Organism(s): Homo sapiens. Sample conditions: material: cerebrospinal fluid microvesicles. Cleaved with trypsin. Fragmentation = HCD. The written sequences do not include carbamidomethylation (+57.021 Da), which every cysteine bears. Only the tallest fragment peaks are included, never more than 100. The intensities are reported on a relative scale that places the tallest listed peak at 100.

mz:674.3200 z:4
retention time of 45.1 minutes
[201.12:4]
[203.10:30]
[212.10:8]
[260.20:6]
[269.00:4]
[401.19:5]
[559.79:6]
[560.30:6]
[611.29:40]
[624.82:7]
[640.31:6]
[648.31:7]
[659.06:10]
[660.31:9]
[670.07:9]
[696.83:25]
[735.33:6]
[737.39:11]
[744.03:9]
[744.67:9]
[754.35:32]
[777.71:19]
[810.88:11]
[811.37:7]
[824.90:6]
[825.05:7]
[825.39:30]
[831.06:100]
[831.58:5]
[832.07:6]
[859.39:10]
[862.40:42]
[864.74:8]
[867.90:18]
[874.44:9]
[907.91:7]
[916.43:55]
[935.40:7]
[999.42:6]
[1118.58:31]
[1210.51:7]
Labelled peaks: {"260.20": "y2", "737.39": "y6", "874.44": "y7", "1118.58": "y9", "559.79": "y9++", "696.83": "y11++", "754.35": "y12++", "810.88": "y13++", "867.90": "y14++", "916.43": "y15++", "611.29": "y15+++", "735.33": "b6", "859.39": "y14-NH3++", "907.91": "y15-NH3++", "670.07": "precursor-NH3++++", "212.10": "int PN", "560.30": "y9++ isotope"}
Possible sequences:
1. (ac)-TTCTKTQPNLDNCPFHDQPHLK | fairly confident
Monoisotopic mass: 2693.2326 Da
Error: +6.8 ppm
Explained intensity: 45%
Bonds covered: 10 of 21
Protein: Cystatin-C (CST3, P01034)
Position in protein: 97-118
Observed mass: 2693.251 Da
Residues whose order the peaks leave open: T1-T6, N12-C13, P14-F15, D17-H20, L21-K22